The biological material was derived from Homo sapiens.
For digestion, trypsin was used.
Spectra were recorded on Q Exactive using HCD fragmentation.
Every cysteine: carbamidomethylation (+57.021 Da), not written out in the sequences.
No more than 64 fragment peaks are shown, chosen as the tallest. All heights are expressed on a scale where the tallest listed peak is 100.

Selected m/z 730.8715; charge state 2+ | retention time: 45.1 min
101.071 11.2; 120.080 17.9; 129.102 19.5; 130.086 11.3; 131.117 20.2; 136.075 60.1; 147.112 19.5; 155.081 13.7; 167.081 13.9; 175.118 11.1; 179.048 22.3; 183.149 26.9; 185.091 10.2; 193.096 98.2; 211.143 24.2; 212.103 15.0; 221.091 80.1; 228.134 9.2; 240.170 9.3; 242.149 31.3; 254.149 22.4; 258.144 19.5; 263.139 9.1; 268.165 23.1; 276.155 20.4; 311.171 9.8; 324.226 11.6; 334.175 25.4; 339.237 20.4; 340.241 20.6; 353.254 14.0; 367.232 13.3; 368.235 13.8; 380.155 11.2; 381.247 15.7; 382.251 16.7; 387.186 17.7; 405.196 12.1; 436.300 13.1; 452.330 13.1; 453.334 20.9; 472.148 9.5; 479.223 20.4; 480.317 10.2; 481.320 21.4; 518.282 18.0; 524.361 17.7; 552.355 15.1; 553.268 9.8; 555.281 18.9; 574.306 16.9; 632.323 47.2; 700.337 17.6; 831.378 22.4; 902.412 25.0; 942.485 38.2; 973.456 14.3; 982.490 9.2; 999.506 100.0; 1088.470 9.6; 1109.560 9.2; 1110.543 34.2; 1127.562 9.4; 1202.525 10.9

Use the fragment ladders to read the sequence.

At charge 2+, a precursor m/z of 730.8715 gives a neutral mass of 1459.728 Da.

y ions: C-terminus first, starting mass water plus a proton (19.018):
y1 147.112: +128.094 = K
y2 276.155: +129.043 = E
y3 405.196: +129.041 = E
y4 518.282: +113.086 = L/I
y5 632.323: +114.041 = N
y ion 942.485: +310.162 = an unresolved gap
y ion 999.506: +57.021 = G
y ion 1127.562: +128.056 = Q
Intact peptide (MH+) less the final y ion: 333.17 = an unresolved gap

b series, read from the N-terminus, beginning at a proton (1.007):
b2 221.091: +220.084 = a gap that fits G + Y (order open)
b3 334.175: +113.084 = L/I

Combined: [220.084]LQG[310.162]NLEEK. These steps give only the mass of each gap. Each L may be isoleucine.

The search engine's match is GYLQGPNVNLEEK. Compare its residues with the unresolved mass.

220.084 Da is GY, whose residues add up to 220.085.
310.162 Da is PNV, whose residues add up to 310.164.
Total: 1459.731 Da calculated, 1459.728 Da from the precursor.

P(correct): 99%
Peak annotations:
Q immonium: 101.071
y_1-H2O: 129.102
y_1-NH3: 130.086
Y immonium: 136.075
y_1: 147.112
int GP: 155.081
a_2: 193.096
int PN: 212.103
b_2: 221.091
int NL: 228.134
int LQ: 242.149
y_2-H2O: 258.144
y_2: 276.155
int PNV: 311.171
b_3: 334.175
y_3-H2O: 387.186
y_3: 405.196
y_4: 518.282
y_10-H2O++: 555.281
y_5: 632.323
y_8: 942.485
y_9: 999.506
y_10-H2O: 1109.560
y_10-NH3: 1110.543
y_10: 1127.562